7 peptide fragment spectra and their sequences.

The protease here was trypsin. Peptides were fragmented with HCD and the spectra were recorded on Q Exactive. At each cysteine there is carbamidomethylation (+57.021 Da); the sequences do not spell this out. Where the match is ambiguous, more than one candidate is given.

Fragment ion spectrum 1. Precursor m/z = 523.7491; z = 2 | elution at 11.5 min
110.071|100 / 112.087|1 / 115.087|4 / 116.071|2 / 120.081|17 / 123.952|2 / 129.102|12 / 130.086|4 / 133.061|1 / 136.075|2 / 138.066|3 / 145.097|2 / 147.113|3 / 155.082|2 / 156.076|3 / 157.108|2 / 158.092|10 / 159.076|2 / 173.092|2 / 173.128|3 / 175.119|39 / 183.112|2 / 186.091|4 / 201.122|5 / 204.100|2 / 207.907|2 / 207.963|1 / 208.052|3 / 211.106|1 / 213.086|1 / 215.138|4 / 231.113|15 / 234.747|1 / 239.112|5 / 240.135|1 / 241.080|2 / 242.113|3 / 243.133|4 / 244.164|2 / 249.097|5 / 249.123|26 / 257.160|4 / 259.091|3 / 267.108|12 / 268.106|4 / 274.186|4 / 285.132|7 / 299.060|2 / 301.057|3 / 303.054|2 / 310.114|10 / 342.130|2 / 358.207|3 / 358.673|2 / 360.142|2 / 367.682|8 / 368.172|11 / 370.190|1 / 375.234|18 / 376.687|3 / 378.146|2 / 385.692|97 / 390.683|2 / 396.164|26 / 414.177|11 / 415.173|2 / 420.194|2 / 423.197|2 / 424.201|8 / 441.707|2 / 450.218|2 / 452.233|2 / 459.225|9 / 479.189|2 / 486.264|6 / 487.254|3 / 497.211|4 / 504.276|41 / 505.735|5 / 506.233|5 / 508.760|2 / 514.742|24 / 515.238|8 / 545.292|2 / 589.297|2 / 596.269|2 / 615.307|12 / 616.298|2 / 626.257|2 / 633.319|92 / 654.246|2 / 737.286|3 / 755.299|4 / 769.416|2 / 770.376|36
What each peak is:
- 110.071: imm. H
- 112.087: imm. R-NH3
- 120.081: imm. F
- 157.108: y1-H2O
- 158.092: y1-NH3
- 173.128: internal-TV-CO
- 175.119: y1
- 183.112: internal-TV-H2O
- 201.122: internal-TV
- 239.112: internal-HE-CO
- 241.080: internal-EE-H2O
- 249.097: internal-HE-H2O
- 249.123: a2
- 257.160: y2-NH3
- 259.091: internal-EE
- 267.108: internal-HE
- 274.186: y2
- 285.132: internal-FH
- 342.130: internal-EET-H2O
- 358.207: y3-NH3
- 360.142: internal-EET
- 375.234: y3
- 376.687: y6-H2O++
- 385.692: y6++
- 396.164: b3-H2O
- 414.177: b3
- 450.218: y7-H2O++
- 459.225: y7++
- 486.264: y4-H2O
- 487.254: y4-NH3
- 504.276: y4
- 514.742: precursor-H2O++
- 515.238: precursor-NH3++
- 615.307: y5-H2O
- 616.298: y5-NH3
- 633.319: y5
- 654.246: b5-H2O
- 755.299: b6-H2O
- 770.376: y6
Sequences that fit:
#1 EFHEETVR - 99%
Monoisotopic mass: 1045.4829 Da; Precursor error: +0.7 ppm; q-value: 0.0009; Order not fixed by the main ion series: none

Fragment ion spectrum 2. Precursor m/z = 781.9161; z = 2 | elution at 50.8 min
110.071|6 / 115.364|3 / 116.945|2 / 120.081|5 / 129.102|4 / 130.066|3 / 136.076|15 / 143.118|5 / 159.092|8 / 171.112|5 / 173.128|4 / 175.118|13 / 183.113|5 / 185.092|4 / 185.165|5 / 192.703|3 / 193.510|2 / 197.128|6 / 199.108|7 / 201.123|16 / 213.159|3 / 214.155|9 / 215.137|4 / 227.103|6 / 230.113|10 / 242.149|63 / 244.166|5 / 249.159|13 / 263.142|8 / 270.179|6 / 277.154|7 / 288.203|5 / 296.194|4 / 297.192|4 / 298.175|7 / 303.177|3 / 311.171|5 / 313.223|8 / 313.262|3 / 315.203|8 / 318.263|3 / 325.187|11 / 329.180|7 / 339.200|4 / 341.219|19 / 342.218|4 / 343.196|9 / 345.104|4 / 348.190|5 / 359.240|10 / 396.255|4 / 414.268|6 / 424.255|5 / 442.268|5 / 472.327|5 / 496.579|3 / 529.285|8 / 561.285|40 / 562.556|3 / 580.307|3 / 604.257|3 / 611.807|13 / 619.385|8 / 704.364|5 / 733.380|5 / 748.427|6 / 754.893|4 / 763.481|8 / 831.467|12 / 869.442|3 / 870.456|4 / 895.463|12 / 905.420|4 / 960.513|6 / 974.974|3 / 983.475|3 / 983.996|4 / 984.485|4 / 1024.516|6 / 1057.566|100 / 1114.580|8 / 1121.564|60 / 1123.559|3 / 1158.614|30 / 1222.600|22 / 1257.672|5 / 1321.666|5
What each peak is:
- 120.081: imm. F
- 175.118: y1
- 214.155: a3
- 242.149: b3
- 270.179: internal-GIV
- 288.203: y2
- 298.175: internal-VTP
- 313.223: a4
- 341.219: b4
- 342.218: y3-NH3
- 359.240: y3
- 414.268: a5
- 424.255: b5-H2O
- 442.268: b5
- 472.327: y4
- 529.285: y9-CH4SO++
- 561.285: y9++
- 611.807: y10++
- 619.385: y5
- 748.427: y6
- 831.467: y7-CH4SO
- 895.463: y7
- 960.513: y8-CH4SO
- 1024.516: y8
- 1057.566: y9-CH4SO
- 1121.564: y9
- 1158.614: y10-CH4SO
- 1222.600: y10
- 1321.666: y11
Sequences that fit:
#1 AGIVTPEM[Oxidation]EFIAIR - 99%
Monoisotopic mass: 1561.8174 Da; Precursor error: +0.1 ppm; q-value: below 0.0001; Order not fixed by the main ion series: A1-I3

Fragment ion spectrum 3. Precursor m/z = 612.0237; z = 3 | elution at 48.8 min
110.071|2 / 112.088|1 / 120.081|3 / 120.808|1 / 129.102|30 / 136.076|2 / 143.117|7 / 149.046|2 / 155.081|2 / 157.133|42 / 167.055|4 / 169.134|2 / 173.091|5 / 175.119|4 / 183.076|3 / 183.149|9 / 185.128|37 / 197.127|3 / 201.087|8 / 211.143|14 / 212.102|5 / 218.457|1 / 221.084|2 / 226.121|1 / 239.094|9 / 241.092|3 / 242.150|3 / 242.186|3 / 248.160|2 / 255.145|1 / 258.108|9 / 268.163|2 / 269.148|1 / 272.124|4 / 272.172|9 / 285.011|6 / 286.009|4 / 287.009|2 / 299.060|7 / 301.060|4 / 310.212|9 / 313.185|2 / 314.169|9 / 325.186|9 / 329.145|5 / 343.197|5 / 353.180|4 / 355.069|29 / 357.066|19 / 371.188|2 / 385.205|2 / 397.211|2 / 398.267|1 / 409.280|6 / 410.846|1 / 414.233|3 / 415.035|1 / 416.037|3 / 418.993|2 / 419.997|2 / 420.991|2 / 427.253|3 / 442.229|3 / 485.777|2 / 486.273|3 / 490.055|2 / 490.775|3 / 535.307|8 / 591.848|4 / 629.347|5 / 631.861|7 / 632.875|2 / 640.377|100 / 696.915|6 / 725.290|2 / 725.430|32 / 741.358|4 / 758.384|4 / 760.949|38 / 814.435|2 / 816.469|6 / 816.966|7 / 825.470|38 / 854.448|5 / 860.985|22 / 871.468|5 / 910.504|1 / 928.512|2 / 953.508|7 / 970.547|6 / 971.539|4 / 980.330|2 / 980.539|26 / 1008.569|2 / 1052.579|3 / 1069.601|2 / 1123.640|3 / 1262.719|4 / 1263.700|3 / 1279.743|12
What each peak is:
- 112.088: imm. R-NH3
- 157.133: a2
- 173.091: internal-AE-CO
- 175.119: y1
- 183.076: internal-AE-H2O
- 183.149: internal-IP-CO
- 185.128: b2
- 201.087: internal-AE
- 211.143: internal-IP
- 242.150: internal-AGI
- 255.145: y2-NH3
- 258.108: internal-EAG
- 268.163: internal-GIP
- 272.124: internal-AEA
- 272.172: y2
- 310.212: internal-PLV
- 314.169: b3
- 329.145: internal-AEAG
- 371.188: y6-NH3++
- 385.205: b4
- 409.280: internal-PLVV
- 414.233: a5
- 442.229: b5
- 485.777: y8++
- 535.307: y9++
- 591.848: y10++
- 629.347: y5
- 631.861: y11-NH3++
- 640.377: y11++
- 696.915: y12++
- 725.430: y13++
- 741.358: y6-NH3
- 758.384: y6
- 760.949: y14++
- 816.469: y15-H2O++
- 816.966: y15-NH3++
- 825.470: y15++
- 854.448: y7-NH3
- 860.985: y16++
- 871.468: y7
- 953.508: y8-NH3
- 970.547: y8
- 1052.579: y9-NH3
- 1069.601: y9
- 1262.719: y11-NH3
- 1279.743: y11
Sequences that fit:
#1 LAEAGIPLVVIENSRPR - 99%
Monoisotopic mass: 1833.0472 Da; Precursor error: +1.1 ppm; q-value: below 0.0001; Order not fixed by the main ion series: N13-R15

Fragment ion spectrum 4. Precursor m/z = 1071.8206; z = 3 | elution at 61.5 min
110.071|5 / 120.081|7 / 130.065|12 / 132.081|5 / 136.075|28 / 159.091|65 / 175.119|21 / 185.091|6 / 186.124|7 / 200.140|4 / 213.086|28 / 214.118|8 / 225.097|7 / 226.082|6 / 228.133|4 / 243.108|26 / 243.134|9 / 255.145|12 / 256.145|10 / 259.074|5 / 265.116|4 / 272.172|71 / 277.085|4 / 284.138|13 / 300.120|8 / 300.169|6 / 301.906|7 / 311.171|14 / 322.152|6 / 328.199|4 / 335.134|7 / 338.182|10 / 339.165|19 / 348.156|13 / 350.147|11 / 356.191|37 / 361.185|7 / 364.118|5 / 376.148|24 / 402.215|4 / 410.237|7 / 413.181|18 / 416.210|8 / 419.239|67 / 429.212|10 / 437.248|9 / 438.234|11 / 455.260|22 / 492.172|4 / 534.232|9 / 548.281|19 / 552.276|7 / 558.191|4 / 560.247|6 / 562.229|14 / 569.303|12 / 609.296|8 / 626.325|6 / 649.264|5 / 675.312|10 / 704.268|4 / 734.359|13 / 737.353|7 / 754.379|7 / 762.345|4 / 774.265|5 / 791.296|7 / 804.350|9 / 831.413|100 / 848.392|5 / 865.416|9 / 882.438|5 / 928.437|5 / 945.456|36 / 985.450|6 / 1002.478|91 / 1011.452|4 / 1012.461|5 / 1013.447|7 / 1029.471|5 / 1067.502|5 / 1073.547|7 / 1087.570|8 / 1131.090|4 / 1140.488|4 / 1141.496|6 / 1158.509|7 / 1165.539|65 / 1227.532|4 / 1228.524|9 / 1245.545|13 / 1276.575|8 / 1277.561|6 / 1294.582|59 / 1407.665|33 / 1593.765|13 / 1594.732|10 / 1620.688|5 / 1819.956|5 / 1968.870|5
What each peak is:
- 120.081: imm. F
- 136.075: imm. Y
- 159.091: imm. W
- 175.119: y1
- 185.091: internal-SP
- 186.124: internal-VN-CO
- 200.140: internal-NI-CO
- 213.086: internal-PD
- 214.118: internal-VN
- 225.097: b2-H2O
- 226.082: b2-NH3
- 228.133: internal-NI
- 243.108: b2
- 243.134: internal-LE
- 255.145: y2-NH3
- 256.145: internal-PW-CO
- 259.074: internal-M[Oxidation]E-H2O
- 272.172: y2
- 277.085: internal-M[Oxidation]E
- 284.138: internal-PW
- 300.120: internal-SPD
- 300.169: internal-WL
- 322.152: internal-YW-CO
- 328.199: a3
- 335.134: internal-YGN
- 338.182: b3-H2O
- 339.165: b3-NH3
- 350.147: internal-YW
- 356.191: b3
- 364.118: internal-M[Oxidation]ES
- 376.148: internal-PDY
- 402.215: y3-NH3
- 413.181: internal-PWE
- 416.210: y6++
- 419.239: y3
- 429.212: internal-WLE
- 437.248: b4-H2O
- 438.234: b4-NH3
- 455.260: b4
- 492.172: internal-QM[Oxidation]ES
- 548.281: y4
- 552.276: b5-NH3
- 560.247: internal-PWEF
- 562.229: internal-PDYW
- 569.303: b5
- 609.296: b6-NH3
- 626.325: b6
- 675.312: internal-PDYWL
- 734.359: y5
- 737.353: b7-NH3
- 754.379: b7
- 804.350: internal-PDYWLE
- 831.413: y6
- 865.416: b8-NH3
- 882.438: b8
- 928.437: y7-NH3
- 945.456: y7
- 985.450: y8-NH3
- 1002.478: y8
- 1029.471: b9
- 1141.496: b10-NH3
- 1158.509: b10
- 1165.539: y9
- 1227.532: b11-H2O
- 1228.524: b11-NH3
- 1245.545: b11
- 1276.575: y10-H2O
- 1277.561: y10-NH3
- 1294.582: y10
- 1407.665: y11
- 1620.688: b14
- 1968.870: y15
Sequences that fit:
#1 QNIVNGQQM[Oxidation]ESPDYWLEYGNPWEFPR - 99%
Monoisotopic mass: 3212.4298 Da; Precursor error: +3.2 ppm; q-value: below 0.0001; Order not fixed by the main ion series: Q1-N2, P12-Y14

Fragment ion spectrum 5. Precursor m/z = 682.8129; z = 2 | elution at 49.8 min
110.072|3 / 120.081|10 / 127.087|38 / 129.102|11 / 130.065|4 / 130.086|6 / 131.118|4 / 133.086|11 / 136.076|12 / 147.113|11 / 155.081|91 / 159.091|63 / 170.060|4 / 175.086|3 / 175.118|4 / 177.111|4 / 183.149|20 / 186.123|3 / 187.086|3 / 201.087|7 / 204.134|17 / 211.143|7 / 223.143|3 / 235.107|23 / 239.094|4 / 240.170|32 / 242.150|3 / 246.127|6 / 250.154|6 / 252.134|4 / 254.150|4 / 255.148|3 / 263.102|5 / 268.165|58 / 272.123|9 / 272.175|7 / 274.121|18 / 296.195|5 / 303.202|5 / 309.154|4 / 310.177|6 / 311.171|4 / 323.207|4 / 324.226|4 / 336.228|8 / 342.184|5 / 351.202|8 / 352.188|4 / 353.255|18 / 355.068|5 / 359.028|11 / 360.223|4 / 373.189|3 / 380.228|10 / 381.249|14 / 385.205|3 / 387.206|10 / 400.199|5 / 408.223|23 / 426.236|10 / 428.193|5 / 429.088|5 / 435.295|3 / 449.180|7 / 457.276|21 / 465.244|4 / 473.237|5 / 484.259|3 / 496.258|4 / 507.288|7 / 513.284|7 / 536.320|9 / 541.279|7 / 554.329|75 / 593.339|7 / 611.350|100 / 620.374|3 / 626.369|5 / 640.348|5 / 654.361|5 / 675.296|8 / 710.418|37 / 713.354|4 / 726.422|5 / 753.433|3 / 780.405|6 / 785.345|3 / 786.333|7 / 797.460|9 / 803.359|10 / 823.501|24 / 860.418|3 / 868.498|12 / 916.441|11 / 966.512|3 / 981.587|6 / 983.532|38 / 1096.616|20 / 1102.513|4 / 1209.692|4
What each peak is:
- 120.081: imm. F
- 129.102: y1-H2O
- 130.086: y1-NH3
- 136.076: imm. Y
- 147.113: y1
- 159.091: imm. W
- 235.107: a2
- 263.102: b2
- 310.177: y2
- 449.180: b3
- 473.237: y3
- 675.296: y5
- 785.345: y6-H2O
- 786.333: y6-NH3
- 803.359: y6
- 916.441: y7
- 1102.513: y8
Sequences that fit:
#1 DFWLQSDYYK - 99%
Monoisotopic mass: 1363.6085 Da; Precursor error: +2.0 ppm; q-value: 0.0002; Order not fixed by the main ion series: D1-F2, S6-D7

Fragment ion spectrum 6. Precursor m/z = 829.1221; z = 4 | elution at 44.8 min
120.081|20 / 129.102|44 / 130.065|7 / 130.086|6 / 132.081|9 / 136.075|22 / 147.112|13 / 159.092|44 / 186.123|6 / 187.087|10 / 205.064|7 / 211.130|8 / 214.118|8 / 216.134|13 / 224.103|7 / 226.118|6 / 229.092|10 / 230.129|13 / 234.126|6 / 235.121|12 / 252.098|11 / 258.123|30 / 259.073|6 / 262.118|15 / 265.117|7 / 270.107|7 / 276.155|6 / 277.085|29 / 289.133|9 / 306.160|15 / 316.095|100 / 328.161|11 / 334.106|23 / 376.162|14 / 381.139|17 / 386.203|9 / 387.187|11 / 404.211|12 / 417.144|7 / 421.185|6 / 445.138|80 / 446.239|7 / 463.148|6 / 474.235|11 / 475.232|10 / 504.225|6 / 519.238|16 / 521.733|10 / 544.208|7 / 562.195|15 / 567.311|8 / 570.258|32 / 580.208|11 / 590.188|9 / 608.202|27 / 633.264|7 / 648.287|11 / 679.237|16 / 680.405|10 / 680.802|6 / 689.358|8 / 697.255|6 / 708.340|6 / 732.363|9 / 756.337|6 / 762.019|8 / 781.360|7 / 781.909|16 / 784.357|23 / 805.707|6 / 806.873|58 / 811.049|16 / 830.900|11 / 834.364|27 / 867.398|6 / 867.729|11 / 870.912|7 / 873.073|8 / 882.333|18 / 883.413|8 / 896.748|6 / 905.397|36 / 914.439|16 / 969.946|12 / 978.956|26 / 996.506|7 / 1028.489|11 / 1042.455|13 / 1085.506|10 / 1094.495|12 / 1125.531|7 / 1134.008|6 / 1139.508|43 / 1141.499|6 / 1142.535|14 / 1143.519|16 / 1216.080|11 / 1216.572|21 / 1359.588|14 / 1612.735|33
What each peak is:
- 120.081: imm. F
- 129.102: y1-H2O
- 130.086: y1-NH3
- 136.075: imm. Y
- 147.112: y1
- 159.092: imm. W
- 186.123: internal-NV-CO
- 205.064: internal-GM[Oxidation]
- 214.118: internal-NV
- 216.134: internal-SK
- 229.092: internal-NN
- 230.129: internal-AW-CO
- 235.121: internal-PH
- 258.123: internal-AW
- 259.073: internal-M[Oxidation]E-H2O
- 262.118: internal-FN
- 270.107: b3-CH4SO
- 276.155: y2
- 277.085: internal-M[Oxidation]E
- 316.095: b3-H2O
- 328.161: internal-NNV
- 334.106: b3
- 376.162: internal-FNN
- 386.203: y3-H2O
- 387.187: y3-NH3
- 404.211: y3
- 421.185: internal-YAW
- 445.138: b4-H2O
- 463.148: b4
- 474.235: internal-PGVGY
- 475.232: internal-FNNV
- 519.238: y4
- 521.733: y8++
- 570.258: y9++
- 608.202: b5-H2O
- 648.287: y5
- 679.237: b6-H2O
- 697.255: b6
- 762.019: y20+++
- 806.873: y14++
- 811.049: y21+++
- 834.364: y6
- 870.912: y15++
- 873.073: y22+++
- 896.748: y23+++
- 905.397: y7
- 914.439: y16++
- 969.946: y17-H2O++
- 978.956: y17++
- 1028.489: y18++
- 1042.455: y8
- 1085.506: y19++
- 1134.008: y20-NH3++
- 1139.508: y9
- 1142.535: y20++
- 1216.080: y21++
- 1216.572: y21++ isotope
- 1359.588: y11
- 1612.735: y14
Sequences that fit:
#1 EGM[Oxidation]EYAWFNNVESKPGVGYPHAWEDQEK - 99%
Monoisotopic mass: 3312.4458 Da; Precursor error: +4.1 ppm; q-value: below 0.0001; Order not fixed by the main ion series: E1-M3, P15-V17, G18-Y19

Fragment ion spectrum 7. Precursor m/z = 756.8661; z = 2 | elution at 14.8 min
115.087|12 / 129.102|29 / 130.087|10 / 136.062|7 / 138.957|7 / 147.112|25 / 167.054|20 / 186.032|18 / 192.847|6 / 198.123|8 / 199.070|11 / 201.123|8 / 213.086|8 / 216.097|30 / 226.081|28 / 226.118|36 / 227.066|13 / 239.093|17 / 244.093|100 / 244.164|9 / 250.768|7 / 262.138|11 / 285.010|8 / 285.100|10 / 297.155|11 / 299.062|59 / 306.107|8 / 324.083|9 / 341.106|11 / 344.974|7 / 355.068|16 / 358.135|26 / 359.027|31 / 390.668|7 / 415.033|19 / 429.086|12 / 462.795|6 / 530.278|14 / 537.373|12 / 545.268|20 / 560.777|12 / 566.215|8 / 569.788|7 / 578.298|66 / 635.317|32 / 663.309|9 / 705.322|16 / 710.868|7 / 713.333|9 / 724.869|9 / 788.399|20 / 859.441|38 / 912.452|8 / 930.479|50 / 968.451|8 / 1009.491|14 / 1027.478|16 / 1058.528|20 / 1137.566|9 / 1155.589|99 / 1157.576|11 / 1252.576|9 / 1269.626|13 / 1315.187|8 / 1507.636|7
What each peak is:
- 129.102: y1-H2O
- 130.087: y1-NH3
- 147.112: y1
- 198.123: internal-PQ-CO
- 216.097: a2
- 226.081: b2-H2O
- 226.118: internal-PQ
- 227.066: b2-NH3
- 244.093: b2
- 262.138: y2
- 297.155: internal-PQA
- 341.106: b3-NH3
- 358.135: b3
- 545.268: y4
- 566.215: b5-NH3
- 569.788: y10-NH3++
- 578.298: y10++
- 635.317: y11++
- 788.399: y6
- 859.441: y7
- 912.452: y8-H2O
- 930.479: y8
- 968.451: b9
- 1058.528: y9
- 1137.566: y10-H2O
- 1155.589: y10
- 1269.626: y11
Sequences that fit:
#1 NENPQAASRPWDK - 99%
Monoisotopic mass: 1511.7117 Da; Precursor error: +3.9 ppm; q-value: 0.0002; Order not fixed by the main ion series: N1-E2, S8-R9, P10-W11